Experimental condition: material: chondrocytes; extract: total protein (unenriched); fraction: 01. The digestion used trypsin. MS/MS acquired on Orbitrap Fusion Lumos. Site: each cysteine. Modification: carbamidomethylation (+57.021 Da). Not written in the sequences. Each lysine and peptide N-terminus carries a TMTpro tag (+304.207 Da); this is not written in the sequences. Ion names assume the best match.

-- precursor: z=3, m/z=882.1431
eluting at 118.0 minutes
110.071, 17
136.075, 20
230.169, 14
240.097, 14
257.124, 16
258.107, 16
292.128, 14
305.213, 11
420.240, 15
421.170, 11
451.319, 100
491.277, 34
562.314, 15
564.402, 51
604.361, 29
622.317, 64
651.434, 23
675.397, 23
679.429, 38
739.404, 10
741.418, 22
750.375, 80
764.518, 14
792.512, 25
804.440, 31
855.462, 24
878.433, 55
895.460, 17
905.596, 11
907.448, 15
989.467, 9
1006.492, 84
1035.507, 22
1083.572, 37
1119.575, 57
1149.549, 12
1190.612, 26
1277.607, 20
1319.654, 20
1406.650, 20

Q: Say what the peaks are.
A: y1 = 451.319, y2 = 564.402, y3 = 679.429, y4 = 792.512, y5 = 905.596, b1 = 420.240, b2 = 491.277, b3 = 622.317, b4 = 750.375, b5 = 878.433, b6 = 1006.492, b7 = 1119.575, b8 = 1190.612, b9 = 1319.654, b6-NH3 = 989.467, internal-QE-H2O = 240.097, internal-QQ = 257.124, internal-QE = 258.107, internal-YQ = 292.128, internal-EYQ = 421.170, Imm-Y = 136.075, whole tag = 305.213

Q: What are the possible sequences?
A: DAMQQQLAEYQELLDIK
Certainty: very high

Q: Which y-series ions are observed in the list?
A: y1, y2, y3, y4 and y5.

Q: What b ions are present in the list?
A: b1, b2, b3, b4, b5, b6, b7, b8 and b9.

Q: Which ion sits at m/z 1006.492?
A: The signal at m/z 1006.492 is annotated b6: the first 6 residues (DAMQQQ), charge 1+.